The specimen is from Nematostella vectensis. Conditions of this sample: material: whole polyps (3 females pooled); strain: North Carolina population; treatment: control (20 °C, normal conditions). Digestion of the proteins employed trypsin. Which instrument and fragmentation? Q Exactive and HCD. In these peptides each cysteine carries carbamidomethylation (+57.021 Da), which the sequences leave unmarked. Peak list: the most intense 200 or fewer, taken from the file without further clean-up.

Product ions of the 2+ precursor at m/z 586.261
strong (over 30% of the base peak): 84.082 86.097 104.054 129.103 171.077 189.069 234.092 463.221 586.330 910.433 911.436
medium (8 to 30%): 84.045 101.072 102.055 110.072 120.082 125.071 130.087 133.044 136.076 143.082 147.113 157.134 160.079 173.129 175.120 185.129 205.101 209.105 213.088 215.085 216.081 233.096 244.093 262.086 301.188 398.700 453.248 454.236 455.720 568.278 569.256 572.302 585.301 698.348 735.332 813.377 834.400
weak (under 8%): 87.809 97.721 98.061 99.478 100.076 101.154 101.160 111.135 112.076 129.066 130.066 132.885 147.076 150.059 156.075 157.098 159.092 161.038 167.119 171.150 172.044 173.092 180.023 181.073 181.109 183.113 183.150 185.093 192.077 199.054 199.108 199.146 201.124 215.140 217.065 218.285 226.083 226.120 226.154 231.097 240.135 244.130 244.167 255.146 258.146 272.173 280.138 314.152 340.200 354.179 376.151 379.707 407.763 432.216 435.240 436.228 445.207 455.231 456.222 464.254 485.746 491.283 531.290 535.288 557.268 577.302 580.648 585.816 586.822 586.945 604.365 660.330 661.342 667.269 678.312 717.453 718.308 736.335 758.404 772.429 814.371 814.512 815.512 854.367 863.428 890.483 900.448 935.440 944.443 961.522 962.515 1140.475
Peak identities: 147.113 [y1 +K]; 244.167 [y2 +P]; 301.188 [y3 +G]; 464.254 [y4 +Y]; 535.288 [y5 +A]; 698.348 [y6 +Y]; 813.377 [y7 +D]; 910.433 [y8 +P]; 455.720 [y8^2]; 262.086 [b2 +CT]; 129.103 [y1-H2O]; 130.087 [y1-NH3]; 226.154 [y2-H2O]; 133.044 [a1]; 234.092 [a2]; 376.151 [internal PDY]; 84.082 [imm(K-NH3)]; 136.076 [imm(Y)]; 456.222 [y8^2 M+1]; 911.436 [y8 M+1]
Candidate: CTPDYAYGPK
Confidence in the match: 99%
Cleavages seen: 8 of 9
From protein: peptidylprolyl isomerase (NEMVEDRAFT_v1g137650, A7SY88)
Organism: Nematostella vectensis